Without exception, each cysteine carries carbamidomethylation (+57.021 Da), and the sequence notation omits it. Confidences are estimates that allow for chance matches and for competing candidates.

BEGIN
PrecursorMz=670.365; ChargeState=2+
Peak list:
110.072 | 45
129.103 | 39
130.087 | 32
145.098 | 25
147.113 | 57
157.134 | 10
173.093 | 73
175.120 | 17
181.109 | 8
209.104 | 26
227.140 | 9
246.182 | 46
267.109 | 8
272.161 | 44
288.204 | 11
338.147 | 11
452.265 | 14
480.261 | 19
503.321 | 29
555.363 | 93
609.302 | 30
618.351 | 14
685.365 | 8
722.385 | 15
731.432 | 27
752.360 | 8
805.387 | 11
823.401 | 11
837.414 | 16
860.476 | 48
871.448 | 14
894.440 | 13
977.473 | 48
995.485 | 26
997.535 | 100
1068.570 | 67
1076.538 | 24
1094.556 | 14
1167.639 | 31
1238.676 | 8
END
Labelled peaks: y1 +K (147.113); y2 +V (246.182); y5 +GTV (503.321); y6 +D (618.351); y7 +I (731.432); y8 +E (860.476); y9 +H (997.535); y10 +A (1068.570); y11 +V (1167.639); y12 +A (1238.676); b2 +TA (173.093); b3 +V (272.161); b5 +AH (480.261); b6 +E (609.302); b7 +I (722.385); b8 +D (837.414); b9 +G (894.440); b10 +T (995.485); b11 +V (1094.556); y1-18 (129.103); y1-17 (130.087); b10-18 (977.473); b11-18 (1076.538); a2 (145.098); a5 (452.265); int(AH-28) (181.109); int(AH) (209.104); int(HE) (267.109); int(AHE) (338.147); imm. H (110.072)
Ranking:
* TAVAHEIDGTVVK, 99%
Mods: none | Molecular formula: C58H98N16O20 | Intensity explained: 83% | Cleavages seen: 12 of 12 | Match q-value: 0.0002 | From protein: DNA ligase (ligA, A0ABY3YZN0) | Position in protein: 295-307 | Residues whose order the peaks leave open: none

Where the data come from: This sample is of Streptomyces rimosus subsp. rimosus origin. Experimental condition: material: cells. The sample was digested using trypsin. MS used: Q Exactive HF. The software merged each recognised isotope cluster into one peak at charge 1.